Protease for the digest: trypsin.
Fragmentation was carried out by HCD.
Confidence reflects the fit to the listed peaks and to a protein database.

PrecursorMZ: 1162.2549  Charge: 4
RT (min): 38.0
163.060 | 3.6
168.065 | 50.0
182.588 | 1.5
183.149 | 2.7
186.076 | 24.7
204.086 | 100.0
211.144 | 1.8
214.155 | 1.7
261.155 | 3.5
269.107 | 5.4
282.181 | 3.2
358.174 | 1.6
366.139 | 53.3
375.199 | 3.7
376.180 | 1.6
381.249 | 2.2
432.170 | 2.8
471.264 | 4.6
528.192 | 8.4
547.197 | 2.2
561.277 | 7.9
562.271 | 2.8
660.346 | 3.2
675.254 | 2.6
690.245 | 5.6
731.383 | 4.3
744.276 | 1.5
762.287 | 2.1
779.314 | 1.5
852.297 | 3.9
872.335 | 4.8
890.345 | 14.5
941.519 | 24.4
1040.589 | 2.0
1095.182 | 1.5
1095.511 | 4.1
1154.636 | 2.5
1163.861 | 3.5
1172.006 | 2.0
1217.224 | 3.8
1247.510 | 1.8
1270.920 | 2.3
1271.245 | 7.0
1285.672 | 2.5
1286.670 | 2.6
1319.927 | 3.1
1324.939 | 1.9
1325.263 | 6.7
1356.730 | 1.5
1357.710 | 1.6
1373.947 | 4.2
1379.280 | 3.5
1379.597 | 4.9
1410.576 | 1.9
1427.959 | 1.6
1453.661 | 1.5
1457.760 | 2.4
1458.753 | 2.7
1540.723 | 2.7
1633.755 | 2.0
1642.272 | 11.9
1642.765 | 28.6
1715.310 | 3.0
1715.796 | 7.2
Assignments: y3 261.155, y4 375.199, y5 561.277, y6 660.346, y7 731.383, y9 941.519, y9(2+) 471.264, y10 1040.589, y11 1154.636, y12 1285.672, y14 1457.760, b2 269.107, b3 432.170, b4 547.197, b5 675.254, b6 762.287, b7 890.345, b10 1247.510, b11 1410.576, y4-NH3 358.174, b6-H2O 744.276, b7-H2O 872.335, oxonium HexNAc-2H2O 168.065, oxonium HexNAc-H2O 186.076, oxonium HexNAc 204.086, oxonium HexHexNAc 366.139, oxonium Hex2HexNAc 528.192, Y1(3+) 1095.182, Y0(2+) 1540.723, Y1(2+) 1642.272, PI-CO internal 183.149, PI internal 211.144, PIA internal 282.181, VPIA internal 381.249, Y1(3+)+i 1095.511, y12+i 1286.670, y14+i 1458.753, Y1(2+)+i 1642.765
Best candidate: MHYDQSQPPYYN[Glycan:HexNAc3Hex5Fuc1]VTAMNVPIAVWNGGK [0.90]
Calculated mass: 4644.9922 Da
Explained intensity: 83%
Observed mass: 4644.990 Da